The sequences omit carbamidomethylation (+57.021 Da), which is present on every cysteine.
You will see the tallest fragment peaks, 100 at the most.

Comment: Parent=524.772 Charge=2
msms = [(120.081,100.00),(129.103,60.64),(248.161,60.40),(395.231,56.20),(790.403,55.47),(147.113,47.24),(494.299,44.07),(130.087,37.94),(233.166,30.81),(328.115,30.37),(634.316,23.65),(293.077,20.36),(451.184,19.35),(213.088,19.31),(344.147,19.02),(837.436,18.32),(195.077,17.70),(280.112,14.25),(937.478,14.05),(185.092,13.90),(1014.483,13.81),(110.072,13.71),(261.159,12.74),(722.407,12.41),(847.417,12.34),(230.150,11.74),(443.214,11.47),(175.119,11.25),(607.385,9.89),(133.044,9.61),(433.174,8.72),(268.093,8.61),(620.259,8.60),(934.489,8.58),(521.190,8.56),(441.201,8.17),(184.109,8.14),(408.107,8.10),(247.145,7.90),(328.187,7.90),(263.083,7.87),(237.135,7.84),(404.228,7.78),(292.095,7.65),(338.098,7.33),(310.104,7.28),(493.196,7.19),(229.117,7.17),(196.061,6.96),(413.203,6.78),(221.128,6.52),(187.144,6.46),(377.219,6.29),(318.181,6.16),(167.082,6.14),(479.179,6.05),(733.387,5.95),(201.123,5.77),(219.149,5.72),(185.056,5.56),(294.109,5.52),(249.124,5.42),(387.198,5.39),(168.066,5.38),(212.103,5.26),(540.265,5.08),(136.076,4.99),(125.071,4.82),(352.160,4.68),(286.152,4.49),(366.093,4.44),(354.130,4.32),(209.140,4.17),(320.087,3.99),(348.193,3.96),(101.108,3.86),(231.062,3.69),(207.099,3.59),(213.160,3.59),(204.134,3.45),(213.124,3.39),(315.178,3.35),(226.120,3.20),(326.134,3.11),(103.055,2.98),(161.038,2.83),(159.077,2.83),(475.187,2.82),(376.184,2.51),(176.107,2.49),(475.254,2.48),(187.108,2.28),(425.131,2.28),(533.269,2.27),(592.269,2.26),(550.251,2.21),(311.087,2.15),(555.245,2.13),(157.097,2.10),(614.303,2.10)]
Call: NPDDIVFTK (99%)
Modified residues: none | Share of listed intensity explained: 52% | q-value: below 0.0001
Annotated peaks: imm K at 101.11, imm F at 120.08, y1-18 at 129.10, y1-17 at 130.09, y1 at 147.11, a2 at 184.11, b2-17 at 195.08, b2 at 212.10, y2-18 at 230.15, y2 at 248.16, b3-17 at 310.10, int(PDD) at 328.12, int(DIV) at 328.19, int(DDI) at 344.15, int(VFT) at 348.19, y3-18 at 377.22, y3 at 395.23, b4-17 at 425.13, int(PDDI) at 441.20, int(DDIV) at 443.21, int(DIVF) at 475.25, y4 at 494.30, int(PDDIV) at 540.27, b5 at 555.25, y5 at 607.39, y6 at 722.41, y7 at 837.44, y8 at 934.49

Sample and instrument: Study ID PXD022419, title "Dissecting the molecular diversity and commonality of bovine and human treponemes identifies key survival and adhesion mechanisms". The proteins had been digested by trypsin. Acquisition instrument: Q Exactive.